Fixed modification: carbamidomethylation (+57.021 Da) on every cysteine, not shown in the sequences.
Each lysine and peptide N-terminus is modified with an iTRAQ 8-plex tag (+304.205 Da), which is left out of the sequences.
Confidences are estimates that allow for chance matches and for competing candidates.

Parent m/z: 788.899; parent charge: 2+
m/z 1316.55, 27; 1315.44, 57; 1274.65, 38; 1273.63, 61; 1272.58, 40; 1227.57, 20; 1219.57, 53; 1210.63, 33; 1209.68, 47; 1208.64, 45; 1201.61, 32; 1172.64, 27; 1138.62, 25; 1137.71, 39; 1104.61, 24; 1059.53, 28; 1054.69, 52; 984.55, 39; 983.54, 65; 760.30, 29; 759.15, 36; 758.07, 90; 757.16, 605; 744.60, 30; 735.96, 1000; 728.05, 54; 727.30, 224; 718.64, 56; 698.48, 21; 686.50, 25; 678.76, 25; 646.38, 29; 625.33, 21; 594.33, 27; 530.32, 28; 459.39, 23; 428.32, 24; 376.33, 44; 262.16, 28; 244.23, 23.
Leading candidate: AM[+15.9949]APAEEEVGPR
Match confidence: strong
Modified residues: oxidation on M2; Molecular formula: C59[13C]7H109N18[15N]O23S; Intensity explained: 11%; Source protein: Calmodulin regulated spectrin-associated protein family, member 3 (Camsap3, A0A8I6AHT4); Residues: 994-1005
Annotated peaks:
983.54 → y9+
1054.69 → y10+
376.33 → b1+
984.55 → y9+ M+1
1201.61 → y11+
744.60 → b5-H2O+
594.33 → b3+
686.50 → y6+
428.32 → y4+

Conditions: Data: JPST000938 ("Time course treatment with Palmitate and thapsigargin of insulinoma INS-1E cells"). The sample under study is from Rattus rattus. Recorded for this sample: material: INS-1E insulinoma cells; strain: INS-1E. Proteins were digested with trypsin. Instrument and fragmentation method: LTQ Orbitrap Velos, CID. Expect fragment mass errors of up to 0.5 m/z.